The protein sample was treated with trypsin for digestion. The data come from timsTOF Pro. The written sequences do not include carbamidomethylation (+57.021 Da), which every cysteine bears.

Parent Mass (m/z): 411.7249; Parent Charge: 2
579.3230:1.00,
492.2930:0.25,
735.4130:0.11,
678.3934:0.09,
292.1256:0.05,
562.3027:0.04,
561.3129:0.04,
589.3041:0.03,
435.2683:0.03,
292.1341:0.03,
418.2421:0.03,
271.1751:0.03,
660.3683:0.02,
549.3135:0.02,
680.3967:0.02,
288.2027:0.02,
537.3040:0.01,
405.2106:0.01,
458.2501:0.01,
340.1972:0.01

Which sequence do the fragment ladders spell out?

The precursor has m/z 411.7249 and charge 2+, which gives a neutral mass of 821.435 Da.

y ladder as read from the C-terminus, with water plus a proton (19.018) as the base:
y2 288.2027: +269.1849 = a gap that fits L/I + R (order open)
y3 435.2683: +147.0656 = F
y4 492.2930: +57.0247 = G
y5 579.3230: +87.0300 = S
y6 678.3934: +99.0704 = V
y7 735.4130: +57.0196 = G
Remainder from the last y ion to MH+: 87.03 = S

Result: SGVSGF[269.1849], incomplete where a mass is shown.

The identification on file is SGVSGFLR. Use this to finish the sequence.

The gap of 269.1849 is LR, calculated 269.185.
The whole peptide comes to 821.440 Da, against 821.435 measured.

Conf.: confident
Fragment assignments: y2 = 288.2027, y3 = 435.2683, y4 = 492.2930, y5 = 579.3230, y6 = 678.3934, y7 = 735.4130, y2-NH3 = 271.1751, y3-NH3 = 418.2421, y5-H2O = 561.3129, y5-NH3 = 562.3027, int SGFL = 405.2106